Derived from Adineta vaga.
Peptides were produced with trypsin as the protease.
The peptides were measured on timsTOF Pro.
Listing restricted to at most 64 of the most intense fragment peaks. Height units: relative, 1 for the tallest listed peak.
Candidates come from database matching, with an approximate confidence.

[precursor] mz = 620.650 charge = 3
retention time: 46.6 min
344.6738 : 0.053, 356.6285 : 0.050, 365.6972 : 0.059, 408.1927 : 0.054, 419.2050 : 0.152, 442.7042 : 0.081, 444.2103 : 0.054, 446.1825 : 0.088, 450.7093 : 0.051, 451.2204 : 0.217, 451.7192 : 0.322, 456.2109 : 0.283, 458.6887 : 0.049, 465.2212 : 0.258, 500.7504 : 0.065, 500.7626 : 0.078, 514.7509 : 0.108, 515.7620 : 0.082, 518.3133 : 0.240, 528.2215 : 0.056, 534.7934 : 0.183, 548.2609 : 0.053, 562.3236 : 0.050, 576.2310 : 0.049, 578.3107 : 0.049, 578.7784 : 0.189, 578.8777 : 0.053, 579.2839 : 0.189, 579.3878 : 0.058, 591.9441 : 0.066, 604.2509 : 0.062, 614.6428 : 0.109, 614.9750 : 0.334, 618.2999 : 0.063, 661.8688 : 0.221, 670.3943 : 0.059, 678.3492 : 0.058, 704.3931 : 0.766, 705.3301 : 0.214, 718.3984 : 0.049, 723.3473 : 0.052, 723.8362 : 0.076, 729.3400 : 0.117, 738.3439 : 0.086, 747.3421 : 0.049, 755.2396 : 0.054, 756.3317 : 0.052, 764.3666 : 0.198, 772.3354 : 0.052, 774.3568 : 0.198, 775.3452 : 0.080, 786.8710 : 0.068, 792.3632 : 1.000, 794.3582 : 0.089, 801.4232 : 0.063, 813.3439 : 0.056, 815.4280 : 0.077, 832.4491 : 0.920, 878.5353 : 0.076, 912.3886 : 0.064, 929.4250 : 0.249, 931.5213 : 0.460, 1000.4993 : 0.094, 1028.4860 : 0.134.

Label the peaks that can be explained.
518.3133 is y4, 704.3931 is y5, 832.4491 is y6, 931.5213 is y7, 534.7934 is y8 2+, 578.3107 is y9 2+, 419.2050 is b3, 618.2999 is b5, 705.3301 is b6, 792.3632 is b7, 929.4250 is b8, 465.2212 is b8 2+, 1028.4860 is b9, 514.7509 is b9 2+, 578.7784 is b10 2+, 786.8710 is b13 2+, 815.4280 is y6-NH3, 774.3568 is b7-H2O, 775.3452 is b7-NH3, 912.3886 is b8-NH3, 456.2109 is b8-H2O 2+, 764.3666 is a7, 1000.4993 is a9, 614.6428 is p-H2O 3+, 614.9750 is p-NH3 3+, 579.2839 is b10 2+ iso1

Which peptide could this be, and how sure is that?
RFDQASSHVQWMVIR, 99%

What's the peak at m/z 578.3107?
The m/z 578.3107 peak is y9 2+, meaning the last 9 residues (SHVQWMVIR), charge 2+.

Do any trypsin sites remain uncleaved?
1, located after R1.

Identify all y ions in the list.
y4, y5, y6, y7, y8 and y9.